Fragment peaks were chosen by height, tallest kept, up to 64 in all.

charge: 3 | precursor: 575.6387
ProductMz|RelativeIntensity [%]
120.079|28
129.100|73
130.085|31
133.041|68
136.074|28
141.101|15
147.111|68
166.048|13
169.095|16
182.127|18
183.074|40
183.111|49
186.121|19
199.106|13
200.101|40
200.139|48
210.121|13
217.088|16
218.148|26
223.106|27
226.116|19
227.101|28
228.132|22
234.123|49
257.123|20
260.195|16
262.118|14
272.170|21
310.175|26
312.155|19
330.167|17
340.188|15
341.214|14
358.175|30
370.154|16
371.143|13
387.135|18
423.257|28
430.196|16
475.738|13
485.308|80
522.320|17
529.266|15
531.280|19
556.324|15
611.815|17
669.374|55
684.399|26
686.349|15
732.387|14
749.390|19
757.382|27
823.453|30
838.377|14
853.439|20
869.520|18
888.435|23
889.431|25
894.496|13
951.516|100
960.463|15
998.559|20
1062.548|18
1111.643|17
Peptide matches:
#1 QVC[Carbamidomethyl]PELEK[Carbamidomethyl]AQPGALK - 0.90
Intensity explained: 41% | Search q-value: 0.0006 | Protein match: Medium-chain acyl-CoA ligase ACSF2, mitochondrial (Acsf2, Q8VCW8) | Taxon: Mus musculus | Measured neutral mass: 1723.894 Da
Peak assignments: 485.308 = y5; 129.100 = y1-H2O; 133.041 = imm(C(cam)); 147.111 = y1; 669.374 = y12 2+; 200.139 = a2; 130.085 = y1-NH3; 684.399 = y7; 228.132 = b2; 998.559 = y9; 226.116 = int PGA; 749.390 = y13 2+; 186.121 = y4-NH3 2+; 387.135 = int C[Carbamidomethyl]PE; 869.520 = y8; 1111.643 = y10; 260.195 = y2; 370.154 = b3-H2O; 556.324 = y10 2+; 340.188 = int PEL; 838.377 = b7-H2O; 371.143 = b3-NH3; 210.121 = b2-H2O

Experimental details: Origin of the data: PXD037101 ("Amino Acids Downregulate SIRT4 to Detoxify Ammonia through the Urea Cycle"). The sample originates from Mus musculus. Experimental condition: material: liver; extract: carbamyl-lysine peptide immunoenrichment. Enzyme: trypsin. Instrument used: Orbitrap Fusion Lumos. Fragmentation used: HCD.